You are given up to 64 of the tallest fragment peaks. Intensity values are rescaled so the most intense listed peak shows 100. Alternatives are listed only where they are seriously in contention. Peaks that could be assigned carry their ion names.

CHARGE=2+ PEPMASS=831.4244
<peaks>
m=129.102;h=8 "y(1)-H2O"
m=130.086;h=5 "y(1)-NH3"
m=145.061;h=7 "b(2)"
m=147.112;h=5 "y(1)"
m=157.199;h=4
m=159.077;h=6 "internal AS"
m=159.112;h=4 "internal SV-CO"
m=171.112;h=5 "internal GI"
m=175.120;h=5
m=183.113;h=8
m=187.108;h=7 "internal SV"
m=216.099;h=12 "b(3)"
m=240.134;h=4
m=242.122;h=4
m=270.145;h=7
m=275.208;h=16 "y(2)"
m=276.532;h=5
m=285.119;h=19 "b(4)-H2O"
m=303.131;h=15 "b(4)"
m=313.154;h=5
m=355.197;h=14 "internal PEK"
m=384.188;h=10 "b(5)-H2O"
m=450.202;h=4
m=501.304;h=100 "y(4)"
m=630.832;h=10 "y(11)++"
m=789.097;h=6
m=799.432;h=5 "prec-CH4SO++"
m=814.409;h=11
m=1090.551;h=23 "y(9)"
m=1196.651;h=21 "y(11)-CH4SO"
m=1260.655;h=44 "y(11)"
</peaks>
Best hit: SGASVGIDDM(+15.99)VIPEKK, probability 99%
Modified residues: oxidation on M10 | Error: +0.0 ppm | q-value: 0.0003 | Protein match: DNA-directed RNA polymerase subunit beta' (rpoC, A0A7H8UAG5) | Location: 635-650 | Protein's organism: Enterobacter cloacae | Order not shown by the fragments: S1-G2, G6-I7, D8-I12, P13-E14

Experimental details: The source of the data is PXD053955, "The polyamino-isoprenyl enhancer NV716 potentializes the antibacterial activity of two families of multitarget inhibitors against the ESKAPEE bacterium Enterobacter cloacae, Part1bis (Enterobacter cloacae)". Taxonomy: Enterobacter cloacae. Sample details: strain: ATCC 23355; material: cell lysate; extract: streptavidin enrichment of click-labelled proteins. Digestion: trypsin. Instrument = Q Exactive Plus. The software merged each recognised isotope cluster into one peak at charge 1.